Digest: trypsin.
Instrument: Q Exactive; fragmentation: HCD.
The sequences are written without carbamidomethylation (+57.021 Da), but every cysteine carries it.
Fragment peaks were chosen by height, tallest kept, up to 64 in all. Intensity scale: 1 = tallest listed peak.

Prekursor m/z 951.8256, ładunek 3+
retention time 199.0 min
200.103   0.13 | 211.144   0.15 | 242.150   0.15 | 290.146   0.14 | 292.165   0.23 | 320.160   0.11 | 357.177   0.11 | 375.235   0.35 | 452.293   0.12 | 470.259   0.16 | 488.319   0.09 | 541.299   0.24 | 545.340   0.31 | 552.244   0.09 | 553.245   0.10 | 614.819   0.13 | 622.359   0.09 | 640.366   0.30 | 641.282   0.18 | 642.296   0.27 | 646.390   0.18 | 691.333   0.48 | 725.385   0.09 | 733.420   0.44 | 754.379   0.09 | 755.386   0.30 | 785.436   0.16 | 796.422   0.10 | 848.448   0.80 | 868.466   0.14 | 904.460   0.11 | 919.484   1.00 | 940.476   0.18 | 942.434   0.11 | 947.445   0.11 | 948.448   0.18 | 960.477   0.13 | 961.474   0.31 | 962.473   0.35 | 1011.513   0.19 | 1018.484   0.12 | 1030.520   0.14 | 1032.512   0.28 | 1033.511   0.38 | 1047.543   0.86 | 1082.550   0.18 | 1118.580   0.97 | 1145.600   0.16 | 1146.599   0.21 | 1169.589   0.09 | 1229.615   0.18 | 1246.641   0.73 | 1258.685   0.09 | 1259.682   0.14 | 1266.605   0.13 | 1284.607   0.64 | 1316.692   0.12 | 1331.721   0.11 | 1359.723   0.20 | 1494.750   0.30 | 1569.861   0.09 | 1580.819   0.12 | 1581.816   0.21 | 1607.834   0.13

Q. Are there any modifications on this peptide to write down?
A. No.

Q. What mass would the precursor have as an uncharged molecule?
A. Multiplying (m/z − 1.00728) by 3 gives a neutral mass of 2852.455 Da.

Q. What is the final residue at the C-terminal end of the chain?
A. Arginine, R.

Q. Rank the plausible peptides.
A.
  GLGELAVDGGAAASDPLLQAQADSTGLTVR - 99%

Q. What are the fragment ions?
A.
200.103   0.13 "QA internal" | 211.144   0.15 "PL internal" | 242.150   0.15 "LQ internal" | 290.146   0.14 "n/a" | 292.165   0.23 "n/a" | 320.160   0.11 "n/a" | 357.177   0.11 "b_4" | 375.235   0.35 "y_3" | 452.293   0.12 "n/a" | 470.259   0.16 "b_5" | 488.319   0.09 "y_4" | 541.299   0.24 "b_6" | 545.340   0.31 "y_5" | 552.244   0.09 "n/a" | 553.245   0.10 "n/a" | 614.819   0.13 "y_12-H2O 2+" | 622.359   0.09 "b_7-H2O" | 640.366   0.30 "b_7" | 641.282   0.18 "n/a" | 642.296   0.27 "n/a" | 646.390   0.18 "y_6" | 691.333   0.48 "n/a" | 725.385   0.09 "n/a" | 733.420   0.44 "y_7" | 754.379   0.09 "n/a" | 755.386   0.30 "b_8" | 785.436   0.16 "y_15 2+" | 796.422   0.10 "n/a" | 848.448   0.80 "y_8" | 868.466   0.14 "n/a" | 904.460   0.11 "n/a" | 919.484   1.00 "y_9" | 940.476   0.18 "b_11" | 942.434   0.11 "n/a" | 947.445   0.11 "n/a" | 948.448   0.18 "n/a" | 960.477   0.13 "n/a" | 961.474   0.31 "n/a" | 962.473   0.35 "n/a" | 1011.513   0.19 "b_12" | 1018.484   0.12 "n/a" | 1030.520   0.14 "y_10-NH3" | 1032.512   0.28 "n/a" | 1033.511   0.38 "n/a" | 1047.543   0.86 "y_10" | 1082.550   0.18 "b_13" | 1118.580   0.97 "y_11" | 1145.600   0.16 "n/a" | 1146.599   0.21 "n/a" | 1169.589   0.09 "b_14" | 1229.615   0.18 "y_12-NH3" | 1246.641   0.73 "y_12" | 1258.685   0.09 "n/a" | 1259.682   0.14 "n/a" | 1266.605   0.13 "b_15-H2O" | 1284.607   0.64 "b_15" | 1316.692   0.12 "n/a" | 1331.721   0.11 "n/a" | 1359.723   0.20 "y_13" | 1494.750   0.30 "b_17" | 1569.861   0.09 "y_15" | 1580.819   0.12 "n/a" | 1581.816   0.21 "n/a" | 1607.834   0.13 "b_18"